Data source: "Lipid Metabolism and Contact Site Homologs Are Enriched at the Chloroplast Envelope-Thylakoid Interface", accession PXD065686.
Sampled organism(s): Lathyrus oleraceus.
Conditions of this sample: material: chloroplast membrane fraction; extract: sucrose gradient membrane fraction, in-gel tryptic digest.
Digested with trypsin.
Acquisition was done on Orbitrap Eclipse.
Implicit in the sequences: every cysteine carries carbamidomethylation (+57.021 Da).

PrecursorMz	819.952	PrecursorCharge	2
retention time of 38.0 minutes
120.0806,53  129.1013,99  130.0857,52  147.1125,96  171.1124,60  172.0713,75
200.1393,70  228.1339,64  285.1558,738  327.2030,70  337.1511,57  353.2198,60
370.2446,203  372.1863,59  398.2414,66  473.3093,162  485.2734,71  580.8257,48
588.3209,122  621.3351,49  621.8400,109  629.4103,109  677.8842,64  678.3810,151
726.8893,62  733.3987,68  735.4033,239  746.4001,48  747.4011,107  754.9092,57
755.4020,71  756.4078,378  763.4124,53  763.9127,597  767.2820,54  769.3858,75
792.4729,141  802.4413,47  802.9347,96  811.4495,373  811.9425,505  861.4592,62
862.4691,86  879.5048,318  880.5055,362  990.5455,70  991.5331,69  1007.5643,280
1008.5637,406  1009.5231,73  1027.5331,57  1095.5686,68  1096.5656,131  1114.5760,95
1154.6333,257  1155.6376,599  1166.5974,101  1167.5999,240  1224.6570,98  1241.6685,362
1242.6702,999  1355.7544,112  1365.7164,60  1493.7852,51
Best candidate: IGNLSFQSYRPTKK [0.99]
Modifications: none | Calculated mass: 1637.8889 Da | Share of listed intensity explained: 33% | Bond coverage: 11 of 13 | Organism: Pisum sativum | Neutral mass: 1637.889 Da
What each peak is: 120.0806 = Imm-F, 129.1013 = y(1)-H2O, 130.0857 = y(1)-NH3, 147.1125 = y(1), 171.1124 = b(2), 285.1558 = b(3), 327.2030 = int(PTK), 370.2446 = a(4), 372.1863 = int(GNLS), 398.2414 = b(4), 473.3093 = y(4), 485.2734 = b(5), 621.3351 = y(10)^2+, 629.4103 = y(5), 677.8842 = y(11)^2+, 763.4124 = y(13)^2+, 792.4729 = y(6), 879.5048 = y(7), 990.5455 = y(8)-NH3, 1007.5643 = y(8), 1154.6333 = y(9), 1166.5974 = b(10), 1241.6685 = y(10)